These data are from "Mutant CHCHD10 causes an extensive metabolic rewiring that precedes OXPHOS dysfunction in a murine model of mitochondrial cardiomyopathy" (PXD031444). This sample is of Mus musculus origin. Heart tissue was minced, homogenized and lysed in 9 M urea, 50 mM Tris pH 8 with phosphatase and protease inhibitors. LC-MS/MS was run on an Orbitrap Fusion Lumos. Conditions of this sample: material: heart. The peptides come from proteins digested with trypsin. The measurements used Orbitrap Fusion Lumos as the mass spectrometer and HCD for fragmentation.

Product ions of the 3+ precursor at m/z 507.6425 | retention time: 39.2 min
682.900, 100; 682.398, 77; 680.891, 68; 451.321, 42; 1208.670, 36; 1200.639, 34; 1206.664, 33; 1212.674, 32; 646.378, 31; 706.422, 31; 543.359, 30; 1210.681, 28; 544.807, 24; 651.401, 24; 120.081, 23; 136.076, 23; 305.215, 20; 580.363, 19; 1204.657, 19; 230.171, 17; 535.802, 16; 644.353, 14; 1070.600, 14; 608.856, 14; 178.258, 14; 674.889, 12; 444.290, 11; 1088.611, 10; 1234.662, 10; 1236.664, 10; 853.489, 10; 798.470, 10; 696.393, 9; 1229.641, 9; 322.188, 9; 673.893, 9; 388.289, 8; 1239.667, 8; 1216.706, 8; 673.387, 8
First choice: (tmtpro)-RVYFAEK(tmtpro) [near certain, 99%]
Mods: a TMTpro tag on the N-terminus and a TMTpro tag on K7; Formula: C59[13C]14H115N13[15N]4O17; Monoisotopic mass: 1519.9008 Da; Mass error: +3.2 ppm; Explained intensity: 28%; Backbone bonds with an ion: 4 of 6; Taxon: Mus musculus
Fragment matches:
120.081 → imm(F)
136.076 → imm(Y)
305.215 → whole tag
451.321 → y1
535.802 → b6^2+
543.359 → b2-NH3
580.363 → y2
651.401 → y3
706.422 → b3-NH3
798.470 → y4
853.489 → b4-NH3
1070.600 → b6